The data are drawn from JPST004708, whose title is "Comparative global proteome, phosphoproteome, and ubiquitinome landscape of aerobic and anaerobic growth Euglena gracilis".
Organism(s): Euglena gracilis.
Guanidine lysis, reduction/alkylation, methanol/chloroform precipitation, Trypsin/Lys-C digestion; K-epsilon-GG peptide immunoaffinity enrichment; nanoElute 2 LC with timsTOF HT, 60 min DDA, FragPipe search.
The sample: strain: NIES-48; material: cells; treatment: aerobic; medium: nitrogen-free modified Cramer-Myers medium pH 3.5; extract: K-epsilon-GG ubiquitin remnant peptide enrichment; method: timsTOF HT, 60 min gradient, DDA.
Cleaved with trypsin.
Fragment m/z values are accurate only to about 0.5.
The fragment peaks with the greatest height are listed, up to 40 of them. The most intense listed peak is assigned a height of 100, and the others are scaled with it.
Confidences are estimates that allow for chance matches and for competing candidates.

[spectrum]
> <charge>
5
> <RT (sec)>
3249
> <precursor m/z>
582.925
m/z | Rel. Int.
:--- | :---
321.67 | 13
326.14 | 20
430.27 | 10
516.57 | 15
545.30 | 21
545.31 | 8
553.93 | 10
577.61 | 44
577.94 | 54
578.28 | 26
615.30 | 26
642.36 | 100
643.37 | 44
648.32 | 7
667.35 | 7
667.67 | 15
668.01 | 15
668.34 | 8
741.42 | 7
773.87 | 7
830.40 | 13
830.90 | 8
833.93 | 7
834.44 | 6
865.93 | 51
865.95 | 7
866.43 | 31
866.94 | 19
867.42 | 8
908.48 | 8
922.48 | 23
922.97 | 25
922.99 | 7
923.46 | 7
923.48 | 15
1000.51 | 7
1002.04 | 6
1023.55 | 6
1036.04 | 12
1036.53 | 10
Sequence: MRVSEVYHGRLAM(ox)LAIVGAVVPDILGK (prob. 70%) / M(ox)RVSEVYHGRLAMLAIVGAVVPDILGK (prob. 25%)
The fragments leave the site open.
Source protein: Chloroplast light-harvesting complex I protein (Lhca5, A8HPC6) | Location: 233-259 | Precursor neutral mass: 2909.589 Da
Peak labels, assuming the first: 642.36: y6, 577.94: b15^3+, 865.93: b15^2+, 643.37: y6 isotope, 922.97: b16^2+, 545.30: y5, 516.57: b13^3+, 667.67: b18^3+, 321.67: y6^2+, 830.40: b14^2+, 1036.04: b19^2+, 430.27: y4, 773.87: b13^2+, 741.42: y7, 1000.51: b18^2+, 1023.55: y20^2+